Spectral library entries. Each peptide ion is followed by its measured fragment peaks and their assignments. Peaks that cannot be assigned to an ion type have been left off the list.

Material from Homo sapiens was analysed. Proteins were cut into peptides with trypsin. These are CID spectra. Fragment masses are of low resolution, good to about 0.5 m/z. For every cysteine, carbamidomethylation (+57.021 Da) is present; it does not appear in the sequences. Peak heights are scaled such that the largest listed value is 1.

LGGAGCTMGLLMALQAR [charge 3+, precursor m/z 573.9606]
374.18=0.04 [y3] 516.32=0.11 [b6 or b11 2+] 552.48=0.07 [y10 2+] 689.11=0.31 [y6] 690.00=0.06 [y6 iso1] 746.61=1.00 [y14 2+]
Chance of being right: 98%